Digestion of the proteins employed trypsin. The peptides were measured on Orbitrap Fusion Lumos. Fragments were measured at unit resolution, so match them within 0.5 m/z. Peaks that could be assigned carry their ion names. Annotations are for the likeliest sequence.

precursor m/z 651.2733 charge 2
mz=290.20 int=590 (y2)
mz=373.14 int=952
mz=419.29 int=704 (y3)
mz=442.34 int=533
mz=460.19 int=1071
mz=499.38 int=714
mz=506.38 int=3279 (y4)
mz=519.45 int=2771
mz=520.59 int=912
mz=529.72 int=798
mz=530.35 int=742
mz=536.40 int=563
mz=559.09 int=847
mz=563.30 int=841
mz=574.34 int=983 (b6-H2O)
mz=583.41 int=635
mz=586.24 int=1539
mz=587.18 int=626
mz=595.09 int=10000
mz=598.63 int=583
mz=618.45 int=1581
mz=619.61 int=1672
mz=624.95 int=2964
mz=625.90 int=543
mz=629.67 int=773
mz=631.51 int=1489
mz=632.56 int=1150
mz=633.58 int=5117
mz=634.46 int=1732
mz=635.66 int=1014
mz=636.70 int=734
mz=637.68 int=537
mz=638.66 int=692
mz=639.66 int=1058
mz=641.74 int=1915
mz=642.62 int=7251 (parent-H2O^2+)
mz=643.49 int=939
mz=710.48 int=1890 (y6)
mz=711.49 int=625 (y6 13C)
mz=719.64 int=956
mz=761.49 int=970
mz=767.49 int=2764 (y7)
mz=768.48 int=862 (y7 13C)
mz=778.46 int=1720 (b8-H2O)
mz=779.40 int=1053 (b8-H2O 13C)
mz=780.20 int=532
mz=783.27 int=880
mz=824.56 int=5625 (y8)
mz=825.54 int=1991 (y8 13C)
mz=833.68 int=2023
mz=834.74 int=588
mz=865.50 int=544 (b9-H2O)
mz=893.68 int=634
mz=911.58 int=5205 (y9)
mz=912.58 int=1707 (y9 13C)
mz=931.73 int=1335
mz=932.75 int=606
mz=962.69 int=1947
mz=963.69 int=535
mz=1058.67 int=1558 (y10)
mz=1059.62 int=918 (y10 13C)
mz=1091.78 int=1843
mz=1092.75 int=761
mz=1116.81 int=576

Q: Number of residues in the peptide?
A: Residues: 12.

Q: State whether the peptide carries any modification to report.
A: No.

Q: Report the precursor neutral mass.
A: 1300.532 Da, the result of (m/z minus 1.00728) times 2.

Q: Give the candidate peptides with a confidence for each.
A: ENFSGGGFSEDR - 0.99

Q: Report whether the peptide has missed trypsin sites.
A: Missed sites: 0.